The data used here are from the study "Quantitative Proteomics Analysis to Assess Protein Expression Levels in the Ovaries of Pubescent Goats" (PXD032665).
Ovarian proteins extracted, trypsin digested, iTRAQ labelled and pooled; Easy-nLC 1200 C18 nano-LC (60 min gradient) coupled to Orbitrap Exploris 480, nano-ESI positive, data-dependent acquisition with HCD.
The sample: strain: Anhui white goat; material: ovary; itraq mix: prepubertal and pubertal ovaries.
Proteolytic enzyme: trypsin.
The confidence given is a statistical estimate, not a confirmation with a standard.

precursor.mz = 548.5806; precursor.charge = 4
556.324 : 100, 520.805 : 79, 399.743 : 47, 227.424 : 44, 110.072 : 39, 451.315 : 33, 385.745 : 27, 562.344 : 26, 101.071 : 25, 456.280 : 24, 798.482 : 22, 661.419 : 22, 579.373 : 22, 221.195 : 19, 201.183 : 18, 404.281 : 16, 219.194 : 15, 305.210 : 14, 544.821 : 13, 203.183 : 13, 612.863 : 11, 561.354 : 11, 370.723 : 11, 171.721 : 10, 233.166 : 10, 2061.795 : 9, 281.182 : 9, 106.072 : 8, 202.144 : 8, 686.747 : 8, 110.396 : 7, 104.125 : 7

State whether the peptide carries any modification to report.
Yes. To be listed: an iTRAQ 8-plex tag on the N-terminus and an iTRAQ 8-plex tag on K14.

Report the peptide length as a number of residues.
Length: 14 residues.

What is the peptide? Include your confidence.
[+304.2054]-VISGHLEALQFLQK[+304.2054]
Certainty: 99%

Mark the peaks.
ion	m/z
b(8) 2+	556.32
b(7) 2+	520.81
b(5) 2+	399.74
immonium H	110.07
y(1)	451.32
y(2)-NH3	562.34
immonium Q	101.07
b(6) 2+	456.28
b(5)	798.48
b(4)	661.42
y(2)	579.37
b(1)	404.28
cleaved tag	305.21
b(9) 2+	612.86

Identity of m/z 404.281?
At m/z 404.281: b(1), corresponding to the first residue (V), charge 1+.

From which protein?
Malonyl-CoA-acyl carrier protein transacylase, mitochondrial (A0A8C2QR88), residues 295 to 308; number of other genes with the same peptide: 3.